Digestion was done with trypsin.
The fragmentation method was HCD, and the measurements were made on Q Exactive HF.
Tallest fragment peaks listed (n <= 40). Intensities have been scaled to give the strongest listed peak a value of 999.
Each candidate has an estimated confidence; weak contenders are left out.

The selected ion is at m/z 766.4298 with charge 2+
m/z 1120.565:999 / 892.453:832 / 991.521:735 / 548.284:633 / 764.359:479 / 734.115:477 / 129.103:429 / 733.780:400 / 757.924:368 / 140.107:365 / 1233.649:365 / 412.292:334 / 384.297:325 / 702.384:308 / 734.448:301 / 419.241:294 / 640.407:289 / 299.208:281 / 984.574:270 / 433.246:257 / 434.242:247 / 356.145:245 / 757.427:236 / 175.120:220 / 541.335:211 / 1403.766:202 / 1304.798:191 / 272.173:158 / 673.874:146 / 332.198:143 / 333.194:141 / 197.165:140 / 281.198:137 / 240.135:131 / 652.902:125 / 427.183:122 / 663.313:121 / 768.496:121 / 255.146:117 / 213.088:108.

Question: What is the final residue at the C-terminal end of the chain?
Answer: The residue is arginine (R).

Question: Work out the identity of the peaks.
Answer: y1 +R at 175.120 | y2 +P at 272.173 | y3 +F at 419.241 | y4 +E at 548.284 | y5 +D at 663.313 | y6 +T at 764.359 | y7 +K at 892.453 | y8 +V at 991.521 | y9 +E at 1120.565 | y10 +I at 1233.649 | y11^2 +L at 673.874 | y12 +G at 1403.766 | y12^2 at 702.384 | b3 +KGL at 299.208 | b4 +I at 412.292 | b5 +E at 541.335 | b6 +V at 640.407 | b7 +K at 768.496 | b9 +TD at 984.574 | y2-17 at 255.146 | b3-18 at 281.198 | a4 at 384.297 | parent-18^2 at 757.427 | parent-17^2 at 757.924

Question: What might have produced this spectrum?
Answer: KGLIEVKTDEFPR
Match confidence: 99%